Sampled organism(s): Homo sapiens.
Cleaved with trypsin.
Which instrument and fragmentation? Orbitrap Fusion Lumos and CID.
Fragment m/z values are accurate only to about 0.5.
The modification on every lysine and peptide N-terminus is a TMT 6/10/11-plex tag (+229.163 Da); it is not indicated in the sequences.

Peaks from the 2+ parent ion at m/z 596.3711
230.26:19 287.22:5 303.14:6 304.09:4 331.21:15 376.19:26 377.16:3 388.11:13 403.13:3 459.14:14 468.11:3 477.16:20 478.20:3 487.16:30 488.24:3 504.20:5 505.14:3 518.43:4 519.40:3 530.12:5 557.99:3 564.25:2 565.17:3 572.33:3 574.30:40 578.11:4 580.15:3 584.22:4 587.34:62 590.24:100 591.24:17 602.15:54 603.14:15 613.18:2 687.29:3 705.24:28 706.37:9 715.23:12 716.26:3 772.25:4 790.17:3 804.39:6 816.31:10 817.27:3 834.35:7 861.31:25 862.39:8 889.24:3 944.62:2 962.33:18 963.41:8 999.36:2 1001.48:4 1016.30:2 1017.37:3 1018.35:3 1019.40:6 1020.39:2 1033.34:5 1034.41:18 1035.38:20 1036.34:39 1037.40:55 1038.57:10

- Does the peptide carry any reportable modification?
  No, there is none to report.

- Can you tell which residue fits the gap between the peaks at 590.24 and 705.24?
  A difference of 115.00 is observed; it matches aspartate (D), residue mass 115.03.

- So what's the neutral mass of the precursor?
  M = (m/z − 1.00728) × 2 = 1190.728 Da.

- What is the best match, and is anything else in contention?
  TGVDLTK [very high, 99%]

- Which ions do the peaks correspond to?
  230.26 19 ?
287.22 5 ?
303.14 6 a1
304.09 4 ?
331.21 15 b1
376.19 26 y1
377.16 3 y1 13C
388.11 13 b2
403.13 3 ?
459.14 14 a3 or y2-18
468.11 3 ?
477.16 20 y2
478.20 3 y2 13C
487.16 30 b3
488.24 3 b3 13C
504.20 5 ?
505.14 3 ?
518.43 4 ?
519.40 3 ?
530.12 5 ?
557.99 3 ?
564.25 2 ?
565.17 3 ?
572.33 3 y3-18
574.30 40 ?
578.11 4 ?
580.15 3 ?
584.22 4 b4-18
587.34 62 prec-18(2+)
590.24 100 y3
591.24 17 y3 13C
602.15 54 b4
603.14 15 b4 13C
613.18 2 ?
687.29 3 ?
705.24 28 y4
706.37 9 y4 13C
715.23 12 b5
716.26 3 b5 13C
772.25 4 ?
790.17 3 ?
804.39 6 y5
816.31 10 b6
817.27 3 b6 13C
834.35 7 ?
861.31 25 y6
862.39 8 y6 13C
889.24 3 ?
944.62 2 ?
962.33 18 ?
963.41 8 ?
999.36 2 ?
1001.48 4 ?
1016.30 2 ?
1017.37 3 ?
1018.35 3 ?
1019.40 6 ?
1020.39 2 ?
1033.34 5 ?
1034.41 18 ?
1035.38 20 ?
1036.34 39 ?
1037.40 55 ?
1038.57 10 ?

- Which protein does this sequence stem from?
  Stress-70 protein, mitochondrial (HSPA9, P38646), residues 294 to 300; the same sequence is also encoded elsewhere (other genes: 3).

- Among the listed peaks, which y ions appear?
  y1, y2, y3, y4, y5 and y6.

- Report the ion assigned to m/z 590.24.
  mz=590.24; ion=y3; description=the last 3 residues (LTK), charge 1+